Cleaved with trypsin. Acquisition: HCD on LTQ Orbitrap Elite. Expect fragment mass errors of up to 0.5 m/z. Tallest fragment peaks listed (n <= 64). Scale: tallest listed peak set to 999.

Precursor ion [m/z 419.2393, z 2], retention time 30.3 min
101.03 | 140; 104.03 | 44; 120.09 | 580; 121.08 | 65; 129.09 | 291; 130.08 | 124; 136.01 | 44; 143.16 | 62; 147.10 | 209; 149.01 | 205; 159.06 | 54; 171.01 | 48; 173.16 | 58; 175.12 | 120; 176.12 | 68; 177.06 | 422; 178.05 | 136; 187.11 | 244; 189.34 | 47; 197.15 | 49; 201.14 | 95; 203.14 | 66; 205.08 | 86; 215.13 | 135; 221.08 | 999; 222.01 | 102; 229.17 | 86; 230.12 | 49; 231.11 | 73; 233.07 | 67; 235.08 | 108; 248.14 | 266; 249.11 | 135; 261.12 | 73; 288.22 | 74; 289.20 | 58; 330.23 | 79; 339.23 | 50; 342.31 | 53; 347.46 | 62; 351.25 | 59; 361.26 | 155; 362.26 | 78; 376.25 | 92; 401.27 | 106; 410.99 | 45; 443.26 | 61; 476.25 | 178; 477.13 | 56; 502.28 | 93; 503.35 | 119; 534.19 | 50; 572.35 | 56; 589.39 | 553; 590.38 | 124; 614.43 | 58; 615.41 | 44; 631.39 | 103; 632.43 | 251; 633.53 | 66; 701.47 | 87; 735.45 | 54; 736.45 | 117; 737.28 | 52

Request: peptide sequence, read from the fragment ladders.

Charge 2+ and m/z 419.2393 put the neutral mass of the precursor at 836.464 Da.

The y ladder begins at 19.018 (water plus a proton) and is read from the C-terminus:
y1 147.10: +128.08 = K/Q
y2 248.14: +101.04 = T
y3 361.26: +113.12 = L/I
y4 476.25: +114.99 = D
y5 589.39: +113.14 = L/I
y6 736.45: +147.06 = F
Whole peptide (MH+) minus the last y ion: 101.02 = T

The b series is read from the N-terminus and starts from a proton (1.007):
b2 249.11: +248.10 = possibly F + T, or M(+15.99) + T (order not shown)
b3 362.26: +113.15 = L/I

Matched to TFLDITK, 836.464 Da calc. The masses do not tell L from I or K from Q, so that choice is not read from the ladders.

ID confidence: 99%
Interpreted peaks:
147.10 → y1
248.14 → y2
361.26 → y3
476.25 → y4
589.39 → y5
736.45 → y6
249.11 → b2
362.26 → b3
129.09 → y1-H2O
221.08 → a2
120.09 → imm F
737.28 → y6 13C